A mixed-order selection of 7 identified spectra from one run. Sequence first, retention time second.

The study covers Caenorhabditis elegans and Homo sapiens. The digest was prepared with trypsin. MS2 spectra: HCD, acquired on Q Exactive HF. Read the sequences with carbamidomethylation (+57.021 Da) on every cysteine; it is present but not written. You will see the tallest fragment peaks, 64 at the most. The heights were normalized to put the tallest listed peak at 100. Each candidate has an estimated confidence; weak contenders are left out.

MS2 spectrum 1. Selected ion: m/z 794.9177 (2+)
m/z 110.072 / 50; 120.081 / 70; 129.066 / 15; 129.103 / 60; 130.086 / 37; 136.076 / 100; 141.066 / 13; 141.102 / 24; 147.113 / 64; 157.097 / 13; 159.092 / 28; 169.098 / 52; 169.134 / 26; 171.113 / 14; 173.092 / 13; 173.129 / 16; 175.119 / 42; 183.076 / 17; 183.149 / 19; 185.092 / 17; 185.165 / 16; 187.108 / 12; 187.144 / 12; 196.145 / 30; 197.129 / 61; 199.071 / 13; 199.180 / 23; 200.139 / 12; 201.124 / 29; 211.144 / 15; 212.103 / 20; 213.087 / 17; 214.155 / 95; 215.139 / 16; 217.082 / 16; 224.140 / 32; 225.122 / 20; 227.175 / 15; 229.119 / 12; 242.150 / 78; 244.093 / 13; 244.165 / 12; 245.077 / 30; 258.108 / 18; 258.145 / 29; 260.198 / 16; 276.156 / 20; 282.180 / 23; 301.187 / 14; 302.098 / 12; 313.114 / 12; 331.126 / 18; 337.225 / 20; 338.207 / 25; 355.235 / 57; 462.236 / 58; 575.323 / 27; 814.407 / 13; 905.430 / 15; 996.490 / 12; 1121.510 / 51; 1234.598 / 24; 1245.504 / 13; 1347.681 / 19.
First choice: QLLLSENSEIWEK
Chance of being right: 99%
Also possible: n/a
Annotated peaks:
m/z 110.072 / 50 [none]; 120.081 / 70 [none]; 129.066 / 15 [none]; 129.103 / 60 [y1-H2O]; 130.086 / 37 [y1-NH3]; 136.076 / 100 [none]; 141.066 / 13 [none]; 141.102 / 24 [none]; 147.113 / 64 [y1]; 157.097 / 13 [none]; 159.092 / 28 [imm W]; 169.098 / 52 [none]; 169.134 / 26 [none]; 171.113 / 14 [none]; 173.092 / 13 [none]; 173.129 / 16 [none]; 175.119 / 42 [none]; 183.076 / 17 [none]; 183.149 / 19 [none]; 185.092 / 17 [none]; 185.165 / 16 [none]; 187.108 / 12 [none]; 187.144 / 12 [none]; 196.145 / 30 [none]; 197.129 / 61 [none]; 199.071 / 13 [none]; 199.180 / 23 [none]; 200.139 / 12 [none]; 201.124 / 29 [none]; 211.144 / 15 [none]; 212.103 / 20 [none]; 213.087 / 17 [none]; 214.155 / 95 [a2]; 215.139 / 16 [none]; 217.082 / 16 [none]; 224.140 / 32 [b2-H2O]; 225.122 / 20 [b2-NH3]; 227.175 / 15 [none]; 229.119 / 12 [none]; 242.150 / 78 [b2]; 244.093 / 13 [none]; 244.165 / 12 [none]; 245.077 / 30 [none]; 258.108 / 18 [none]; 258.145 / 29 [y2-H2O]; 260.198 / 16 [none]; 276.156 / 20 [y2]; 282.180 / 23 [none]; 301.187 / 14 [none]; 302.098 / 12 [none]; 313.114 / 12 [int SEN-H2O]; 331.126 / 18 [int SEN]; 337.225 / 20 [b3-H2O]; 338.207 / 25 [b3-NH3]; 355.235 / 57 [b3]; 462.236 / 58 [y3]; 575.323 / 27 [y4]; 814.407 / 13 [none]; 905.430 / 15 [y7]; 996.490 / 12 [none]; 1121.510 / 51 [y9]; 1234.598 / 24 [y10]; 1245.504 / 13 [none]; 1347.681 / 19 [y11].
Retention time: 124.9 min

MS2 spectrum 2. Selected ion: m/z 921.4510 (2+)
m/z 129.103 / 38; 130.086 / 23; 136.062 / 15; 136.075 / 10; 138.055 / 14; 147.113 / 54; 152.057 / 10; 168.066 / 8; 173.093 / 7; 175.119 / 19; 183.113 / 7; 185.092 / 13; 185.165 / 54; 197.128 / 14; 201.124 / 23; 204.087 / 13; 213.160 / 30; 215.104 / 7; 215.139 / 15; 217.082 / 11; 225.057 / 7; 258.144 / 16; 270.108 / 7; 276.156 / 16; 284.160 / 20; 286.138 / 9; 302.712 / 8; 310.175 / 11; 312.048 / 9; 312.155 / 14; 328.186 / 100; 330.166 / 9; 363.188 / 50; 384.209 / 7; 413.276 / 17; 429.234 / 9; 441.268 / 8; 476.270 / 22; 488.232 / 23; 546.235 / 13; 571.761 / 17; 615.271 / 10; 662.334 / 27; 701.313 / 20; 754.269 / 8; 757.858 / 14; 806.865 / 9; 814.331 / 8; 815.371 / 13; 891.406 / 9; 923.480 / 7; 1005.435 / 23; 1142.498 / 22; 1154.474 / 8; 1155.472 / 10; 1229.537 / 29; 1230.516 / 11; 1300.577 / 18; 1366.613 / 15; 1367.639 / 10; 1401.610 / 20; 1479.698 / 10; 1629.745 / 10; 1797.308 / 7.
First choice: LVDITASHNNDGEISEK
Chance of being right: 99%
Also possible: n/a
Annotated peaks:
m/z 129.103 / 38 [y1-H2O]; 130.086 / 23 [y1-NH3]; 136.062 / 15 [none]; 136.075 / 10 [none]; 138.055 / 14 [none]; 147.113 / 54 [y1]; 152.057 / 10 [none]; 168.066 / 8 [none]; 173.093 / 7 [int TA]; 175.119 / 19 [none]; 183.113 / 7 [int IS-H2O]; 185.092 / 13 [none]; 185.165 / 54 [a2]; 197.128 / 14 [int IT-H2O]; 201.124 / 23 [int IS]; 204.087 / 13 [none]; 213.160 / 30 [b2]; 215.104 / 7 [int VD]; 215.139 / 15 [int IT]; 217.082 / 11 [int SE]; 225.057 / 7 [none]; 258.144 / 16 [y2-H2O]; 270.108 / 7 [none]; 276.156 / 16 [y2]; 284.160 / 20 [none]; 286.138 / 9 [none]; 302.712 / 8 [none]; 310.175 / 11 [b3-H2O]; 312.048 / 9 [none]; 312.155 / 14 [int DIT-H2O]; 328.186 / 100 [b3]; 330.166 / 9 [int DIT]; 363.188 / 50 [y3]; 384.209 / 7 [none]; 413.276 / 17 [a4]; 429.234 / 9 [int VDIT]; 441.268 / 8 [b4]; 476.270 / 22 [y4]; 488.232 / 23 [none]; 546.235 / 13 [none]; 571.761 / 17 [y10^2]; 615.271 / 10 [y11^2]; 662.334 / 27 [y6]; 701.313 / 20 [y13^2]; 754.269 / 8 [none]; 757.858 / 14 [y14^2]; 806.865 / 9 [y15-NH3^2]; 814.331 / 8 [none]; 815.371 / 13 [y15^2]; 891.406 / 9 [y8]; 923.480 / 7 [none]; 1005.435 / 23 [y9]; 1142.498 / 22 [y10]; 1154.474 / 8 [none]; 1155.472 / 10 [none]; 1229.537 / 29 [y11]; 1230.516 / 11 [none]; 1300.577 / 18 [y12]; 1366.613 / 15 [b13]; 1367.639 / 10 [none]; 1401.610 / 20 [y13]; 1479.698 / 10 [b14]; 1629.745 / 10 [y15]; 1797.308 / 7 [none].
Retention time: 62.2 min

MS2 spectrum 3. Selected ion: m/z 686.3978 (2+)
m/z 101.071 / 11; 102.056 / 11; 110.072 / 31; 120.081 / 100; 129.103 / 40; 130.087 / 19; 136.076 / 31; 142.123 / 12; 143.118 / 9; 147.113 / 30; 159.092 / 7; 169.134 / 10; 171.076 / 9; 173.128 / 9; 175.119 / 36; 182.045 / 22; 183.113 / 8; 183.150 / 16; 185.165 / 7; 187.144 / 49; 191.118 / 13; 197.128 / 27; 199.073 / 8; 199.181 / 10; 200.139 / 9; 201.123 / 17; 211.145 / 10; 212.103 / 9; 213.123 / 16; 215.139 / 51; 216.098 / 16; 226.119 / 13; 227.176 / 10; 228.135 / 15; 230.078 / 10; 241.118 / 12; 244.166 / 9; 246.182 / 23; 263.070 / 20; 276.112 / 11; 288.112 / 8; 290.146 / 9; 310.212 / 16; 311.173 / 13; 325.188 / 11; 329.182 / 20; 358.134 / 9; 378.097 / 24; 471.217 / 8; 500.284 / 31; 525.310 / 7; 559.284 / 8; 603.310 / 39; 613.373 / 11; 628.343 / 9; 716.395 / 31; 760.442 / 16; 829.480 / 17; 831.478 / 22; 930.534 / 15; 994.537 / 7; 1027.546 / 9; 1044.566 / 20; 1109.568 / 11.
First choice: LTINTLLGNADVK
Chance of being right: 99%
Also possible: n/a
Annotated peaks:
m/z 101.071 / 11 [none]; 102.056 / 11 [none]; 110.072 / 31 [none]; 120.081 / 100 [none]; 129.103 / 40 [y1-H2O]; 130.087 / 19 [y1-NH3]; 136.076 / 31 [none]; 142.123 / 12 [none]; 143.118 / 9 [none]; 147.113 / 30 [y1]; 159.092 / 7 [none]; 169.134 / 10 [none]; 171.076 / 9 [none]; 173.128 / 9 [none]; 175.119 / 36 [none]; 182.045 / 22 [none]; 183.113 / 8 [none]; 183.150 / 16 [none]; 185.165 / 7 [none]; 187.144 / 49 [a2]; 191.118 / 13 [none]; 197.128 / 27 [b2-H2O]; 199.073 / 8 [none]; 199.181 / 10 [none]; 200.139 / 9 [none]; 201.123 / 17 [none]; 211.145 / 10 [none]; 212.103 / 9 [none]; 213.123 / 16 [none]; 215.139 / 51 [b2]; 216.098 / 16 [none]; 226.119 / 13 [none]; 227.176 / 10 [none]; 228.135 / 15 [none]; 230.078 / 10 [none]; 241.118 / 12 [none]; 244.166 / 9 [none]; 246.182 / 23 [y2]; 263.070 / 20 [none]; 276.112 / 11 [none]; 288.112 / 8 [none]; 290.146 / 9 [none]; 310.212 / 16 [b3-H2O]; 311.173 / 13 [int TIN-H2O]; 325.188 / 11 [none]; 329.182 / 20 [int TIN]; 358.134 / 9 [int GNAD]; 378.097 / 24 [none]; 471.217 / 8 [none]; 500.284 / 31 [none]; 525.310 / 7 [none]; 559.284 / 8 [none]; 603.310 / 39 [y6]; 613.373 / 11 [none]; 628.343 / 9 [none]; 716.395 / 31 [y7]; 760.442 / 16 [none]; 829.480 / 17 [y8]; 831.478 / 22 [none]; 930.534 / 15 [y9]; 994.537 / 7 [none]; 1027.546 / 9 [y10-NH3]; 1044.566 / 20 [y10]; 1109.568 / 11 [none].
Retention time: 132.6 min

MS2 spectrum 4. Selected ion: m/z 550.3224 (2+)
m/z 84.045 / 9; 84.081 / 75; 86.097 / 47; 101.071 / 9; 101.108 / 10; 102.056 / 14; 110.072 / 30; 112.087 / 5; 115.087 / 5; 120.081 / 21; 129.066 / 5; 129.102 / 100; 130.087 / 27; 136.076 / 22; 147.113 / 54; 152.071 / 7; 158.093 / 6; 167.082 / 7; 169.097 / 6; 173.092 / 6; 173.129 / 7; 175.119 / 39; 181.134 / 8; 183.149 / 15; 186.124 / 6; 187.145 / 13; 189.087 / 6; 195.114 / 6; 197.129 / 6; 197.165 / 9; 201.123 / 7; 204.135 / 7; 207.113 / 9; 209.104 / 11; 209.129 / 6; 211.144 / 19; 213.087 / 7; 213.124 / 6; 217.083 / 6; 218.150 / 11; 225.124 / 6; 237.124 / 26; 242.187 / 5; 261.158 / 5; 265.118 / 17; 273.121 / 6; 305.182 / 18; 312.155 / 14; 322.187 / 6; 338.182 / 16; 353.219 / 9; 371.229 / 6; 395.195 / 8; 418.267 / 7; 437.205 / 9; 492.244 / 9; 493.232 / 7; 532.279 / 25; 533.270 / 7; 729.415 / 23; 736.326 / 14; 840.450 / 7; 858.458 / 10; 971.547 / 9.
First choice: KLEPDVISAK
Chance of being right: 99%
Also possible: n/a
Annotated peaks:
m/z 84.045 / 9 [imm E-H2O]; 84.081 / 75 [imm K-NH3]; 86.097 / 47 [imm L/I]; 101.071 / 9 [none]; 101.108 / 10 [a1]; 102.056 / 14 [imm E]; 110.072 / 30 [none]; 112.087 / 5 [none]; 115.087 / 5 [none]; 120.081 / 21 [none]; 129.066 / 5 [none]; 129.102 / 100 [y1-H2O]; 130.087 / 27 [y1-NH3]; 136.076 / 22 [none]; 147.113 / 54 [y1]; 152.071 / 7 [none]; 158.093 / 6 [none]; 167.082 / 7 [none]; 169.097 / 6 [none]; 173.092 / 6 [none]; 173.129 / 7 [none]; 175.119 / 39 [none]; 181.134 / 8 [none]; 183.149 / 15 [none]; 186.124 / 6 [none]; 187.145 / 13 [none]; 189.087 / 6 [none]; 195.114 / 6 [none]; 197.129 / 6 [none]; 197.165 / 9 [none]; 201.123 / 7 [y2-NH3]; 204.135 / 7 [none]; 207.113 / 9 [none]; 209.104 / 11 [none]; 209.129 / 6 [none]; 211.144 / 19 [none]; 213.087 / 7 [none]; 213.124 / 6 [none]; 217.083 / 6 [none]; 218.150 / 11 [y2]; 225.124 / 6 [none]; 237.124 / 26 [none]; 242.187 / 5 [b2]; 261.158 / 5 [none]; 265.118 / 17 [none]; 273.121 / 6 [none]; 305.182 / 18 [y3]; 312.155 / 14 [int PDV]; 322.187 / 6 [none]; 338.182 / 16 [none]; 353.219 / 9 [b3-H2O]; 371.229 / 6 [b3]; 395.195 / 8 [none]; 418.267 / 7 [y4]; 437.205 / 9 [none]; 492.244 / 9 [none]; 493.232 / 7 [none]; 532.279 / 25 [none]; 533.270 / 7 [none]; 729.415 / 23 [y7]; 736.326 / 14 [none]; 840.450 / 7 [y8-H2O]; 858.458 / 10 [y8]; 971.547 / 9 [y9].
Retention time: 51.5 min

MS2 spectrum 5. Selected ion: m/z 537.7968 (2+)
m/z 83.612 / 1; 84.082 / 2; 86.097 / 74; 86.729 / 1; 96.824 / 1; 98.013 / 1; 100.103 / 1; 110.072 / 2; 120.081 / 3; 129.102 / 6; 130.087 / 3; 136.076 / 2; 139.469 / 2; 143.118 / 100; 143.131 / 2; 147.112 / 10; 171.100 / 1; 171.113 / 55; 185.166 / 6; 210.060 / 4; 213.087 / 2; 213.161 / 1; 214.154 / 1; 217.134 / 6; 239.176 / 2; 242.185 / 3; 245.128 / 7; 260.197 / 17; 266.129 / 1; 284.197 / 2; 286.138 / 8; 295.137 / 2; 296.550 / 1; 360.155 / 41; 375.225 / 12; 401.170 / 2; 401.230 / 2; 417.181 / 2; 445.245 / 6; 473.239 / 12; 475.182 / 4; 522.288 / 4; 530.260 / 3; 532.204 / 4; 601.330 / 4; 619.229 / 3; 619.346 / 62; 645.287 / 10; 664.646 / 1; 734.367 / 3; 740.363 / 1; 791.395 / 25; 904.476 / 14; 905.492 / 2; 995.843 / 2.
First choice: AVIGDPFDLK
Chance of being right: 99%
Also possible: n/a
Annotated peaks:
m/z 83.612 / 1 [none]; 84.082 / 2 [imm K-NH3]; 86.097 / 74 [imm L/I]; 86.729 / 1 [none]; 96.824 / 1 [none]; 98.013 / 1 [none]; 100.103 / 1 [none]; 110.072 / 2 [none]; 120.081 / 3 [imm F]; 129.102 / 6 [y1-H2O]; 130.087 / 3 [y1-NH3]; 136.076 / 2 [none]; 139.469 / 2 [none]; 143.118 / 100 [a2]; 143.131 / 2 [none]; 147.112 / 10 [y1]; 171.100 / 1 [none]; 171.113 / 55 [b2]; 185.166 / 6 [int VI-CO]; 210.060 / 4 [none]; 213.087 / 2 [int DP]; 213.161 / 1 [int VI]; 214.154 / 1 [none]; 217.134 / 6 [int PF-CO]; 239.176 / 2 [none]; 242.185 / 3 [y2-H2O]; 245.128 / 7 [int PF]; 260.197 / 17 [y2]; 266.129 / 1 [none]; 284.197 / 2 [b3]; 286.138 / 8 [int IGD]; 295.137 / 2 [none]; 296.550 / 1 [none]; 360.155 / 41 [int DPF]; 375.225 / 12 [y3]; 401.170 / 2 [none]; 401.230 / 2 [none]; 417.181 / 2 [none]; 445.245 / 6 [none]; 473.239 / 12 [int PFDL]; 475.182 / 4 [int DPFD]; 522.288 / 4 [y4]; 530.260 / 3 [none]; 532.204 / 4 [none]; 601.330 / 4 [y5-H2O]; 619.229 / 3 [none]; 619.346 / 62 [y5]; 645.287 / 10 [none]; 664.646 / 1 [none]; 734.367 / 3 [y6]; 740.363 / 1 [none]; 791.395 / 25 [y7]; 904.476 / 14 [y8]; 905.492 / 2 [none]; 995.843 / 2 [none].
Retention time: 121.1 min

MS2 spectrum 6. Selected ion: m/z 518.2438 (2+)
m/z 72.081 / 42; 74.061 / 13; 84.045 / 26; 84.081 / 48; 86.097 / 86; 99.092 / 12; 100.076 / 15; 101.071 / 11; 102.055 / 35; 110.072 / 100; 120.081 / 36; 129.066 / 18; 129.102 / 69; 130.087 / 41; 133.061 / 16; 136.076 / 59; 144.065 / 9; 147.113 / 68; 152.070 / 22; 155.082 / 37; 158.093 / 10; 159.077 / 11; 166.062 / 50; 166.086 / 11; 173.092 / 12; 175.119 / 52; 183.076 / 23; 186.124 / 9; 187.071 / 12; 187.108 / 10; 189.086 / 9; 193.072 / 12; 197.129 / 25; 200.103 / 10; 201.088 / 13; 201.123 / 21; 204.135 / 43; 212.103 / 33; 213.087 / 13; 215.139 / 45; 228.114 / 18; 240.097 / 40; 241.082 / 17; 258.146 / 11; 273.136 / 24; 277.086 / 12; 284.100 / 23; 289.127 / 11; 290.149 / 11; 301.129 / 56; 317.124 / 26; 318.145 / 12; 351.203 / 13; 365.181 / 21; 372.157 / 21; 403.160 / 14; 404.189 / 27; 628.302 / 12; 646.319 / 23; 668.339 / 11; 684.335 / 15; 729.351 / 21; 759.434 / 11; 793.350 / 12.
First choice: EIM[Oxidation]ELNDR
Chance of being right: 99%
Also possible: n/a
Annotated peaks:
m/z 72.081 / 42 [none]; 74.061 / 13 [none]; 84.045 / 26 [imm E-H2O]; 84.081 / 48 [none]; 86.097 / 86 [imm L/I]; 99.092 / 12 [none]; 100.076 / 15 [none]; 101.071 / 11 [none]; 102.055 / 35 [a1]; 110.072 / 100 [none]; 120.081 / 36 [none]; 129.066 / 18 [none]; 129.102 / 69 [none]; 130.087 / 41 [none]; 133.061 / 16 [none]; 136.076 / 59 [none]; 144.065 / 9 [none]; 147.113 / 68 [none]; 152.070 / 22 [none]; 155.082 / 37 [none]; 158.093 / 10 [y1-NH3]; 159.077 / 11 [none]; 166.062 / 50 [none]; 166.086 / 11 [none]; 173.092 / 12 [none]; 175.119 / 52 [y1]; 183.076 / 23 [none]; 186.124 / 9 [none]; 187.071 / 12 [none]; 187.108 / 10 [none]; 189.086 / 9 [none]; 193.072 / 12 [none]; 197.129 / 25 [none]; 200.103 / 10 [none]; 201.088 / 13 [none]; 201.123 / 21 [none]; 204.135 / 43 [none]; 212.103 / 33 [none]; 213.087 / 13 [none]; 215.139 / 45 [a2]; 228.114 / 18 [none]; 240.097 / 40 [none]; 241.082 / 17 [none]; 258.146 / 11 [none]; 273.136 / 24 [none]; 277.086 / 12 [none]; 284.100 / 23 [none]; 289.127 / 11 [none]; 290.149 / 11 [y2]; 301.129 / 56 [none]; 317.124 / 26 [none]; 318.145 / 12 [none]; 351.203 / 13 [none]; 365.181 / 21 [none]; 372.157 / 21 [b3-H2O]; 403.160 / 14 [none]; 404.189 / 27 [y3]; 628.302 / 12 [y5-H2O]; 646.319 / 23 [y5]; 668.339 / 11 [none]; 684.335 / 15 [none]; 729.351 / 21 [y6-CH4SO]; 759.434 / 11 [none]; 793.350 / 12 [y6].
Retention time: 36.7 min

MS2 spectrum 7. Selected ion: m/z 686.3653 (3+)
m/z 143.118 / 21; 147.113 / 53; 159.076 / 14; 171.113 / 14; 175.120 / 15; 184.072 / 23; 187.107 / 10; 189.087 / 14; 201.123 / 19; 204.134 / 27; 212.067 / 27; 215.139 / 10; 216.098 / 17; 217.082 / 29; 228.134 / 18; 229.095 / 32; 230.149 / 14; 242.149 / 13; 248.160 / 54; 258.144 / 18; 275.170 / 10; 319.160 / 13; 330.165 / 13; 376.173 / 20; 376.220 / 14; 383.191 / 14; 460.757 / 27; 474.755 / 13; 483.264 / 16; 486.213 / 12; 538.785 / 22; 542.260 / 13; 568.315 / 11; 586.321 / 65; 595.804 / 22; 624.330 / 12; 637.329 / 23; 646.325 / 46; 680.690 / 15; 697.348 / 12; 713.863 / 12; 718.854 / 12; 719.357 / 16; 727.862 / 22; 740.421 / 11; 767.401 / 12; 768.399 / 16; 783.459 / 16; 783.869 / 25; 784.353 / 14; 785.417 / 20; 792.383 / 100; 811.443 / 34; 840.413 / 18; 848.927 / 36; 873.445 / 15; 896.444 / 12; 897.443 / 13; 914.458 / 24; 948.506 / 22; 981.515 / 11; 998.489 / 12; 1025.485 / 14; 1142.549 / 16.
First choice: LNRVEQAHQNTYELITK
Chance of being right: 99%
Also possible: n/a
Annotated peaks:
m/z 143.118 / 21 [none]; 147.113 / 53 [y1]; 159.076 / 14 [none]; 171.113 / 14 [none]; 175.120 / 15 [none]; 184.072 / 23 [none]; 187.107 / 10 [none]; 189.087 / 14 [none]; 201.123 / 19 [none]; 204.134 / 27 [none]; 212.067 / 27 [none]; 215.139 / 10 [int IT]; 216.098 / 17 [int NT]; 217.082 / 29 [none]; 228.134 / 18 [b2]; 229.095 / 32 [none]; 230.149 / 14 [y2-H2O]; 242.149 / 13 [none]; 248.160 / 54 [y2]; 258.144 / 18 [none]; 275.170 / 10 [none]; 319.160 / 13 [none]; 330.165 / 13 [none]; 376.173 / 20 [none]; 376.220 / 14 [none]; 383.191 / 14 [none]; 460.757 / 27 [none]; 474.755 / 13 [b8^2]; 483.264 / 16 [none]; 486.213 / 12 [none]; 538.785 / 22 [b9^2]; 542.260 / 13 [none]; 568.315 / 11 [none]; 586.321 / 65 [none]; 595.804 / 22 [b10^2]; 624.330 / 12 [none]; 637.329 / 23 [b11-H2O^2]; 646.325 / 46 [b11^2]; 680.690 / 15 [parent-NH3^3]; 697.348 / 12 [none]; 713.863 / 12 [none]; 718.854 / 12 [b12-H2O^2]; 719.357 / 16 [b12-H2O^2 M+1]; 727.862 / 22 [b12^2]; 740.421 / 11 [none]; 767.401 / 12 [none]; 768.399 / 16 [none]; 783.459 / 16 [none]; 783.869 / 25 [b13-NH3^2]; 784.353 / 14 [none]; 785.417 / 20 [none]; 792.383 / 100 [b13^2]; 811.443 / 34 [b7]; 840.413 / 18 [b14-NH3^2]; 848.927 / 36 [b14^2]; 873.445 / 15 [none]; 896.444 / 12 [none]; 897.443 / 13 [none]; 914.458 / 24 [none]; 948.506 / 22 [b8]; 981.515 / 11 [none]; 998.489 / 12 [none]; 1025.485 / 14 [none]; 1142.549 / 16 [none].
Retention time: 61.7 min